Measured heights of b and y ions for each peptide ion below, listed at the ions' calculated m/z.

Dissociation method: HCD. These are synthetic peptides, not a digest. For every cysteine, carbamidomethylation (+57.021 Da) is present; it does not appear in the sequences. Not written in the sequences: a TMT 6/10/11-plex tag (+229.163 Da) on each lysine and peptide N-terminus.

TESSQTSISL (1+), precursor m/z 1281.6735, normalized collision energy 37
219.134(5) [y2]
331.218(54) [b1]
460.260(100) [b2]
547.292(74) [b3]
634.325(66) [b4]
735.388(2) [y7]
762.383(91) [b5]
863.431(65) [b6]
950.463(67) [b7]
1063.547(11) [b8]
1150.579(7) [b9]

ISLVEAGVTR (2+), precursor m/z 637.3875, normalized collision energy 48
175.119(100) [y1]
276.167(24) [y2]
343.254(55) [b1]
375.235(6) [y3]
430.286(79) [b2]
432.257(13) [y4]
503.294(59) [y5]
543.370(84) [b3]
632.336(10) [y6]
642.439(55) [b4]
731.405(8) [y7]
771.481(49) [b5]
842.518(17) [b6]
844.489(7) [y8]
899.540(18) [b7]
931.521(19) [y9]

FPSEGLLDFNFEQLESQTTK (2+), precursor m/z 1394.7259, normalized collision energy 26
376.276(29) [y1]
377.239(87) [b1]
477.323(23) [y2]
561.323(13) [b3]
578.371(29) [y3]
690.366(39) [b4]
706.430(6) [y4]
747.387(6) [b5]
793.462(39) [y5]
860.472(19) [b6]
922.504(26) [y6]
973.556(29) [b7]
1035.588(16) [y7]
1088.583(100) [b8]
1163.647(19) [y8]
1206.610(81) [y19++]
1235.651(13) [b9]
1292.690(10) [y9]
1439.758(6) [y10]
1700.869(26) [y12]

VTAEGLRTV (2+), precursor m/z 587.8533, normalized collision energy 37
118.086(7) [y1]
219.134(44) [y2]
329.239(80) [b1]
375.235(7) [y3]
430.286(26) [b2]
478.790(100) [b7++]
501.323(37) [b3]
529.314(25) [b8++]
545.341(82) [y5]
630.366(78) [b4]
674.383(9) [y6]
687.387(78) [b5]
745.420(19) [y7]
800.472(35) [b6]
846.468(74) [y8]

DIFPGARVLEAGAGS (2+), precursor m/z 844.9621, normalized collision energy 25
163.071(5) [y2]
291.130(5) [y4]
345.197(96) [b1]
362.167(10) [y5]
458.281(78) [b2]
491.210(8) [y6]
493.785(13) [b7++]
543.319(7) [b8++]
599.861(9) [b9++]
604.294(3) [y7]
605.350(100) [b3]
664.382(90) [b10++]
699.901(29) [b11++]
702.402(4) [b4]
728.411(25) [b12++]
759.424(5) [b5]
763.930(82) [b13++]
792.441(68) [b14++]
830.461(11) [b6]
859.463(5) [y9]
987.522(6) [y11]
1084.575(66) [y12]
1231.643(28) [y13]
1327.757(4) [b10]
1344.727(20) [y14]

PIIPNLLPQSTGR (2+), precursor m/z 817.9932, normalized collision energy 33
175.119(5) [y1]
440.307(74) [b2]
553.391(100) [b3]
645.331(16) [y6]
758.416(5) [y7]
877.571(11) [b6]
990.655(16) [b7]
1082.595(79) [y10]
1195.679(11) [y11]

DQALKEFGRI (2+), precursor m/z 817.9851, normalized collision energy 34
288.203(5) [y2]
345.197(79) [b1]
473.256(23) [b2]
492.293(44) [y4]
507.821(8) [b5++]
544.293(20) [b3]
572.342(12) [b6++]
581.861(7) [y8++]
621.336(5) [y5]
645.890(100) [y9++]
657.377(16) [b4]
674.387(14) [b8++]
752.438(40) [b9++]
978.593(10) [y6]
1014.635(9) [b5]
1091.677(6) [y7]
1143.677(14) [b6]
1162.715(8) [y8]
1290.773(19) [y9]
1347.767(6) [b8]